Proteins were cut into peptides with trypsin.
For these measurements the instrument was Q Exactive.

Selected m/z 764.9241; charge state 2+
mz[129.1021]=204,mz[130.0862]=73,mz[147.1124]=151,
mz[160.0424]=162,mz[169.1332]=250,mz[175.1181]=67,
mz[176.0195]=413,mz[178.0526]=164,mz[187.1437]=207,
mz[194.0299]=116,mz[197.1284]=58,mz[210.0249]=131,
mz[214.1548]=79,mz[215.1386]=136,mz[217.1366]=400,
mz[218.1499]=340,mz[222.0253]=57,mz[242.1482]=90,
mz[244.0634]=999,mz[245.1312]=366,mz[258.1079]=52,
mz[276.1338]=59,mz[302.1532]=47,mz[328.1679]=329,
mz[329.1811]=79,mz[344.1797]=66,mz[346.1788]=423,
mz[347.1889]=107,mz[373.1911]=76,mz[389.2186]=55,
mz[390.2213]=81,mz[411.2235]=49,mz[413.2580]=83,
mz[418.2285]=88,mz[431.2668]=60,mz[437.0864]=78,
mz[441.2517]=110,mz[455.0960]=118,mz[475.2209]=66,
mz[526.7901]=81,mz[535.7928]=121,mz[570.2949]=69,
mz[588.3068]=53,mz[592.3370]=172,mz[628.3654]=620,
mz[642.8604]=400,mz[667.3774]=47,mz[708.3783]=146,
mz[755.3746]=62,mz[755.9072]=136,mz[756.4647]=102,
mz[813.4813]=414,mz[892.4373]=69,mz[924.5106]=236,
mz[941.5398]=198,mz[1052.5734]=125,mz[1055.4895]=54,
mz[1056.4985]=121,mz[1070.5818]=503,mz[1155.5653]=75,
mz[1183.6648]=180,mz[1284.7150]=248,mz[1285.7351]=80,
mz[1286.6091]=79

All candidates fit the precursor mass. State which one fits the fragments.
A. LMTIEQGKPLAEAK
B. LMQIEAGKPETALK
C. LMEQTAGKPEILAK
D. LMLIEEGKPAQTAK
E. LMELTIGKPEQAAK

(A)
b and y ions matched to peaks: 18 for A, 6 for B, 6 for C, 6 for D and 8 for E.

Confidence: almost certain
Peaks accounted for:
mz,ion
129.1021,y1-H2O
130.0862,y1-NH3
147.1124,y1
187.1437,int. TI-CO
197.1284,int. TI-H2O
215.1386,int. TI
217.1366,a2
218.1499,y2
245.1312,b2
258.1079,int. EQ
328.1679,b3-H2O
329.1811,y3-H2O
344.1797,int. TIE
346.1788,b3
347.1889,y3
411.2235,int. PLAE
418.2285,y4
441.2517,b4-H2O
475.2209,int. MTIE
526.7901,y10-H2O(2+)
535.7928,y10(2+)
570.2949,b5-H2O
588.3068,b5
592.3370,y11(2+)
628.3654,y6
642.8604,y12(2+)
708.3783,y13(2+)
755.3746,b7-H2O
756.4647,y7
813.4813,y8
924.5106,y9-NH3
941.5398,y9
1052.5734,y10-H2O
1070.5818,y10
1183.6648,y11
1284.7150,y12